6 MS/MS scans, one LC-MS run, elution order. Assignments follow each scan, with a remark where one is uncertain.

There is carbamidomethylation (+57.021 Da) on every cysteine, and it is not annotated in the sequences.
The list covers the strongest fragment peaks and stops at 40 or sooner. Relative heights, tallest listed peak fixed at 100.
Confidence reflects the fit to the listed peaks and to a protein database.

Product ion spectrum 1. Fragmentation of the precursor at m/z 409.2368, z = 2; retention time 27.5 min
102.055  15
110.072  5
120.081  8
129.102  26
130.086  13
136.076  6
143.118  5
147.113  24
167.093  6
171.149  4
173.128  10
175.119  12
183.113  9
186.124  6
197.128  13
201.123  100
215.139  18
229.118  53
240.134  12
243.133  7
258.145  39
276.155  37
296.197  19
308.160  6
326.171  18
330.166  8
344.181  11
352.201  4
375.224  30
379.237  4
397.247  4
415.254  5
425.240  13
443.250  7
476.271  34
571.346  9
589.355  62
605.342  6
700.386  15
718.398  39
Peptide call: VELTVEK
Posterior probability: 95%
Other candidates: nothing close
Calculated monoisotopic mass: 816.4593 Da; Mass error: -0.3 ppm; Backbone bonds with an ion: 6 of 6; Order not fixed by the main ion series: none
Peaks accounted for:
102.055  15 "Imm-E"
110.072  5 "none"
120.081  8 "none"
129.102  26 "y1-18"
130.086  13 "y1-17"
136.076  6 "none"
143.118  5 "none"
147.113  24 "y1"
167.093  6 "none"
171.149  4 "none"
173.128  10 "none"
175.119  12 "none"
183.113  9 "none"
186.124  6 "none"
197.128  13 "int(LT-18)"
201.123  100 "a2"
215.139  18 "int(LT)"
229.118  53 "b2"
240.134  12 "none"
243.133  7 "int(EL)"
258.145  39 "y2-18"
276.155  37 "y2"
296.197  19 "none"
308.160  6 "none"
326.171  18 "int(ELT-18)"
330.166  8 "int(TVE)"
344.181  11 "int(ELT)"
352.201  4 "none"
375.224  30 "y3"
379.237  4 "none"
397.247  4 "none"
415.254  5 "a4"
425.240  13 "b4-18"
443.250  7 "b4"
476.271  34 "y4"
571.346  9 "y5-18"
589.355  62 "y5"
605.342  6 "none"
700.386  15 "y6-18"
718.398  39 "y6"

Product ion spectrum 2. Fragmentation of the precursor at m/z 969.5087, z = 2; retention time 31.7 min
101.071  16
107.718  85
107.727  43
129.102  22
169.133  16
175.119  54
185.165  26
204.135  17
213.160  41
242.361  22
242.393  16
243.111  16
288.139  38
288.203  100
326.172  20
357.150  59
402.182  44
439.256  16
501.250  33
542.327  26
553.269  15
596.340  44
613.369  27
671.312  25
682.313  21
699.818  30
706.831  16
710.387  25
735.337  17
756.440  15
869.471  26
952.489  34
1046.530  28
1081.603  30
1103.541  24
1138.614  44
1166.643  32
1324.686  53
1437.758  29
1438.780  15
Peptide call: not identified

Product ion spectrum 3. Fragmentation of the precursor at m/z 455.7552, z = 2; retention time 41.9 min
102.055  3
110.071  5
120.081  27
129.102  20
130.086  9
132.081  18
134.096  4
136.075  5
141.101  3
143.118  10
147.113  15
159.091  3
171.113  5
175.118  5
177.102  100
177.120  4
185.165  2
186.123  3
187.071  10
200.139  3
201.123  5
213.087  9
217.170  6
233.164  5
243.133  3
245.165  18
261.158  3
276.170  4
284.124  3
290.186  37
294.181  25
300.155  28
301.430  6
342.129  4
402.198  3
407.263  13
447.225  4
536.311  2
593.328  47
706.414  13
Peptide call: GELFGIFK
Posterior probability: 90%
Other candidates: nothing close
Calculated monoisotopic mass: 909.4960 Da; Mass error: -0.2 ppm; Backbone bonds with an ion: 6 of 7; Protein's organism: Equus caballus; Order not fixed by the main ion series: G1-E2
Peaks accounted for:
102.055  3 "Imm-E"
110.071  5 "none"
120.081  27 "Imm-F"
129.102  20 "y1-18"
130.086  9 "y1-17"
132.081  18 "none"
134.096  4 "none"
136.075  5 "none"
141.101  3 "none"
143.118  10 "none"
147.113  15 "y1"
159.091  3 "none"
171.113  5 "none"
175.118  5 "none"
177.102  100 "none"
177.120  4 "none"
185.165  2 "none"
186.123  3 "none"
187.071  10 "b2"
200.139  3 "none"
201.123  5 "none"
213.087  9 "none"
217.170  6 "none"
233.164  5 "none"
243.133  3 "none"
245.165  18 "none"
261.158  3 "none"
276.170  4 "y2-18"
284.124  3 "none"
290.186  37 "none"
294.181  25 "y2"
300.155  28 "b3"
301.430  6 "none"
342.129  4 "none"
402.198  3 "none"
407.263  13 "y3"
447.225  4 "b4"
536.311  2 "none"
593.328  47 "none"
706.414  13 "none"

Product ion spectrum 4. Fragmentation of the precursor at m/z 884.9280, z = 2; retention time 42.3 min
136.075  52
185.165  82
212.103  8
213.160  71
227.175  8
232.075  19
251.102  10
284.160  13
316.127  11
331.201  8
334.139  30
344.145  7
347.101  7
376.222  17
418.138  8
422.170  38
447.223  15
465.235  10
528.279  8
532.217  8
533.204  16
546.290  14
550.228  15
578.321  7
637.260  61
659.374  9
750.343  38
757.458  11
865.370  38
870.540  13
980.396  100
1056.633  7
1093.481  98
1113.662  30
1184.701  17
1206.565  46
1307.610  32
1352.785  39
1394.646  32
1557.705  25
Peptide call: unassigned
Part of the spectrum fits: LVYSTLIDDLSQCDK (2+, m/z 885.43): b2 213.160, b3 376.222, y3 422.170, y4 550.228, y5 637.260, y6 750.343, y7 865.370, y8 980.396, y9 1093.481, y10 1206.565, y11 1307.610, y12 1394.646, y13 1557.705

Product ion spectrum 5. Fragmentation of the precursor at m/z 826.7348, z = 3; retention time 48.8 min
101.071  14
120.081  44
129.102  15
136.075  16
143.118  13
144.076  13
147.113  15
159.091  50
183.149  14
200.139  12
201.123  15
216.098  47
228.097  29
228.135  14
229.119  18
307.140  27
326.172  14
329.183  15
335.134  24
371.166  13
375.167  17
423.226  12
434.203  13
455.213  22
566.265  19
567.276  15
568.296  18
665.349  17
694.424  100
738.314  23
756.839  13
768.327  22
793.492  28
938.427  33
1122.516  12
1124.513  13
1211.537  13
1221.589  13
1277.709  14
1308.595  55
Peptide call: no peptide assigned

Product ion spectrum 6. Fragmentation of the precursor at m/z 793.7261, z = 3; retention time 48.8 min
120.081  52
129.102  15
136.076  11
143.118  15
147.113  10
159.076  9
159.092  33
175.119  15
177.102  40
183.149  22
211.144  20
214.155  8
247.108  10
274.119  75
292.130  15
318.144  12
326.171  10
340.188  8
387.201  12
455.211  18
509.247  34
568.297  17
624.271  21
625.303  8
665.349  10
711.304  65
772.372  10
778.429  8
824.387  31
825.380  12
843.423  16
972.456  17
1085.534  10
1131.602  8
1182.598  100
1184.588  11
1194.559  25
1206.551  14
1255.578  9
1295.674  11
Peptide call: not identified

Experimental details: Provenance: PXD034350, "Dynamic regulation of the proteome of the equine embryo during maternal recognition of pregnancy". Organism: Equus caballus. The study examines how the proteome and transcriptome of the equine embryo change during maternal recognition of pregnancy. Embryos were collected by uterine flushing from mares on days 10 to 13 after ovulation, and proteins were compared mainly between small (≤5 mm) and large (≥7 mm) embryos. Sample details: material: embryo (conceptus). Proteins were subjected to digestion with trypsin. MS2 spectra: HCD, acquired on Q Exactive HF.